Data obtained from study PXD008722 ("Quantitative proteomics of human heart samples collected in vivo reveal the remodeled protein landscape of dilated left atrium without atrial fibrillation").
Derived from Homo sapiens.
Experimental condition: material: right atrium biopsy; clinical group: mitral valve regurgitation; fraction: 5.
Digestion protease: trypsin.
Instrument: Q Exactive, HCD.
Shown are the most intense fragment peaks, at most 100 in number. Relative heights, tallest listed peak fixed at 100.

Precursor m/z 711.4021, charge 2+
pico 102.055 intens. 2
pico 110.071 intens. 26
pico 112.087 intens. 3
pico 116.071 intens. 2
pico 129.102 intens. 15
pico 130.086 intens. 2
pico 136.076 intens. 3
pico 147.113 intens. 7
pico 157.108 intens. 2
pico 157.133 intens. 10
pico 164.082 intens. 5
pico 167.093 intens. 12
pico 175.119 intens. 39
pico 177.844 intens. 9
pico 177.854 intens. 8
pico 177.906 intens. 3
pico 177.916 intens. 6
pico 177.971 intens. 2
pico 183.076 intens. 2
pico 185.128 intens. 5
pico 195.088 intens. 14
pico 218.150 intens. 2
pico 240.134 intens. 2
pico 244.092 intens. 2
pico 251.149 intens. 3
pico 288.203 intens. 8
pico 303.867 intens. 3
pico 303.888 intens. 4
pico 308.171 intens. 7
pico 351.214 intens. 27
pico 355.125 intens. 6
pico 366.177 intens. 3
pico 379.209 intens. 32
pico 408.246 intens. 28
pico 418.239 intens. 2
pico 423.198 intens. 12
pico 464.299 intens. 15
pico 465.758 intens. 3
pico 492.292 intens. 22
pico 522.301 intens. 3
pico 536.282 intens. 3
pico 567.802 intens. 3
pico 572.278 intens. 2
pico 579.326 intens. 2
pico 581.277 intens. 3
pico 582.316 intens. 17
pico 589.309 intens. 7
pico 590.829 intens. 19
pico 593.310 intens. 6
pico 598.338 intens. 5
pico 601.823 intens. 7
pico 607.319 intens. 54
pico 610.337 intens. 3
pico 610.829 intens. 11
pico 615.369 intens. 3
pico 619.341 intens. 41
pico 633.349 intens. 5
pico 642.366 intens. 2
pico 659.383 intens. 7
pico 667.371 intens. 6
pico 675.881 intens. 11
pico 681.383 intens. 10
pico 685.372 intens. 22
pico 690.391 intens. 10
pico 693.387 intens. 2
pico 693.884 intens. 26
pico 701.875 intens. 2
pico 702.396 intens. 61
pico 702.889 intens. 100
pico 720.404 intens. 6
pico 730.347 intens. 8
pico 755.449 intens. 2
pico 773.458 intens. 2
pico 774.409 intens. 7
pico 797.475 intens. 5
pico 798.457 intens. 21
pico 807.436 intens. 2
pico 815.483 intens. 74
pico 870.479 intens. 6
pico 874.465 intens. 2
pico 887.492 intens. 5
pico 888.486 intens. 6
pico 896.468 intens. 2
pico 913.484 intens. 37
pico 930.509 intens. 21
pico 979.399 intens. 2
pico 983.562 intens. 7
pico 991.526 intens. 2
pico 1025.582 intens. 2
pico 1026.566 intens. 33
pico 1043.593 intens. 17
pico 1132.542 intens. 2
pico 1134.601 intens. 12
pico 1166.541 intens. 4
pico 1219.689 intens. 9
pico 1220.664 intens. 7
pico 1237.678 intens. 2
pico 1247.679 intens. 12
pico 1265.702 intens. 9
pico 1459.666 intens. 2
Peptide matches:
#1 ALGHLDLSGNRLR (99%)
Elemental formula: C60H104N22O18; Precursor error: -0.2 ppm; Bond coverage: 10 of 12; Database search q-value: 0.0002; Source protein: Leucine-rich alpha-2-glycoprotein (LRG1, P02750); Organism: Homo sapiens; Residues whose order the peaks leave open: G9-R11
Annotated peaks: immonium H at 110.071 | immonium R-NH3 at 112.087 | y1-H2O at 157.108 | a2 at 157.133 | int(GH-CO) at 167.093 | y1 at 175.119 | b2 at 185.128 | int(GH) at 195.088 | int(HL) at 251.149 | y2 at 288.203 | int(LGH) at 308.171 | a4 at 351.214 | int(HLD) at 366.177 | b4 at 379.209 | y7^2 at 408.246 | int(GHLD) at 423.198 | a5 at 464.299 | y8^2 at 465.758 | b5 at 492.292 | y9^2 at 522.301 | b11^2 at 567.802 | a6 at 579.326 | y10-NH3^2 at 582.316 | b6-H2O at 589.309 | y10^2 at 590.829 | y5-NH3 at 598.338 | b6 at 607.319 | y11-H2O^2 at 610.337 | y11-NH3^2 at 610.829 | y5 at 615.369 | y11^2 at 619.341 | y12-NH3^2 at 667.371 | y12^2 at 675.881 | y6-NH3 at 685.372 | y6 at 702.396 | precursor-NH3^2 at 702.889 | b7 at 720.404 | y7-H2O at 797.475 | y7-NH3 at 798.457 | b8 at 807.436 | y7 at 815.483 | y8-NH3 at 913.484 | y8 at 930.509 | y9-H2O at 1025.582 | y9-NH3 at 1026.566 | y9 at 1043.593 | b11 at 1134.601 | a12 at 1219.689 | y11 at 1237.678 | b12 at 1247.679